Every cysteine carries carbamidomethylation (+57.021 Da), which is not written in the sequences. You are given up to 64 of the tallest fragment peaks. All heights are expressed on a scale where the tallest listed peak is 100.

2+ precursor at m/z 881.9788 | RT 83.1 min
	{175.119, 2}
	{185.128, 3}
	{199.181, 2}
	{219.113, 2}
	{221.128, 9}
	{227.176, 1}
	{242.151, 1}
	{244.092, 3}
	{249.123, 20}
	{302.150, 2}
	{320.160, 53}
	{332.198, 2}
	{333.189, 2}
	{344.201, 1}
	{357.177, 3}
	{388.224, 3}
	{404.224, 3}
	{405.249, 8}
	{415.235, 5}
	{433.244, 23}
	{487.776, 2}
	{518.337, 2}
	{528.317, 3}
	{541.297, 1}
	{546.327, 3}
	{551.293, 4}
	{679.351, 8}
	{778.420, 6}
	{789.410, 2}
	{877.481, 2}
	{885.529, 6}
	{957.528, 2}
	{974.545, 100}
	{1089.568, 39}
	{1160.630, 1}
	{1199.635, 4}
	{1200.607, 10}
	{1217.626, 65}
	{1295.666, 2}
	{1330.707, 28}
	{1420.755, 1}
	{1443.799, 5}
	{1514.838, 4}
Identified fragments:
| m/z | ion |
|---|---|
| 175.119 | y1 +R |
| 333.189 | y3 +SA |
| 404.224 | y4 +A |
| 551.293 | y5 +F |
| 679.351 | y6 +Q |
| 778.420 | y7 +V |
| 877.481 | y8 +V |
| 974.545 | y9 +P |
| 487.776 | y9^2+ |
| 1089.568 | y10 +D |
| 1217.626 | y11 +Q |
| 1330.707 | y12 +I |
| 1443.799 | y13 +L |
| 1514.838 | y14 +A |
| 249.123 | b2 +TF |
| 320.160 | b3 +A |
| 433.244 | b4 +L |
| 546.327 | b5 +I |
| 789.410 | b7 +QD |
| 1200.607 | y11-NH3 |
| 302.150 | b3-H2O |
| 415.235 | b4-H2O |
| 528.317 | b5-H2O |
| 221.128 | a2 |
| 405.249 | a4 |
| 518.337 | a5 |
| 185.128 | internal AL |
| 199.181 | internal LI-CO |
| 219.113 | internal FA |
| 227.176 | internal LI |
| 242.151 | internal IQ |
| 244.092 | internal QD |
| 332.198 | internal FAL |
| 357.177 | internal IQD |
Plausible peptides:
1. TFALIQDPVVQFASAR (99%)
Precursor mass error: +1.0 ppm
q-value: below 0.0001
Protein: Glutaminase A (SMACR_02525, A0A8S8ZQD4)
Residues: 291-306
Precursor neutral mass: 1761.943 Da
Termini: one end was not made by the enzyme

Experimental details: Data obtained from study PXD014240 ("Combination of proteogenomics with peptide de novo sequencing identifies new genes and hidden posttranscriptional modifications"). Biological source: Sordaria macrospora. Experimental condition: strain: R19027 (wild type); genotype: wild type; genome: PRJNA391581; material: mycelium; time: 7 days; medium: BMM liquid medium; method: trypsin digestion, pH 8. Digestion was done with trypsin.